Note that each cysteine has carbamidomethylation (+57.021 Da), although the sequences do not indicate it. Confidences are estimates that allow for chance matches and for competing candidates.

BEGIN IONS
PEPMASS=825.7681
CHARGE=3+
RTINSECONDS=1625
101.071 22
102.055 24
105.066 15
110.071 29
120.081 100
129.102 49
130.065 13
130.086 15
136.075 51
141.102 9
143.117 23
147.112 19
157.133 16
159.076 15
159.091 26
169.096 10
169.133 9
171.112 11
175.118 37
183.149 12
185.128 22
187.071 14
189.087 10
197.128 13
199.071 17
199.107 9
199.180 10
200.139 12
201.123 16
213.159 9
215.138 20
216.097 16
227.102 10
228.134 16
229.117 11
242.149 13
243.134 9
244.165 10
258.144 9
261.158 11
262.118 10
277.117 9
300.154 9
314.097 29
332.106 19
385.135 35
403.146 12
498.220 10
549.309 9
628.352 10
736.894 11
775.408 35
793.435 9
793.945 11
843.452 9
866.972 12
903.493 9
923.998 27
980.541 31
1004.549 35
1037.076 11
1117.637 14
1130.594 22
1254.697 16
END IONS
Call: ESDALLNFLFAHITKPEFQVR
ID confidence: 0.99
Molecular formula: C115H175N29O32 | Mass error: -5.4 ppm | Share of listed intensity explained: 64% | Bonds covered: 14 of 20
Fragment ions: 101.07 -> imm Q; 102.06 -> a1; 110.07 -> imm H; 120.08 -> imm F; 157.13 -> int AL-CO; 159.08 -> int DA-CO; 175.12 -> y1; 185.13 -> int AL; 187.07 -> int DA; 189.09 -> a2; 197.13 -> int IT-H2O; 199.07 -> b2-H2O; 199.11 -> int PE-CO; 200.14 -> int LN-CO; 215.14 -> int IT; 227.10 -> int PE; 228.13 -> int LN; 261.16 -> int FL; 262.12 -> int NF; 277.12 -> int EF; 300.15 -> int DAL; 314.10 -> b3-H2O; 332.11 -> b3; 385.14 -> b4-H2O; 403.15 -> b4; 498.22 -> b5-H2O; 549.31 -> y4; 736.89 -> y12++; 775.41 -> y6; 793.44 -> y13++; 866.97 -> y14++; 903.49 -> y7; 924.00 -> y15++; 980.54 -> y16++; 1004.55 -> y8; 1037.08 -> y17++; 1117.64 -> y9; 1254.70 -> y10

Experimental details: The peptides come from proteins digested with trypsin. Run on Q Exactive HF, fragmented with HCD.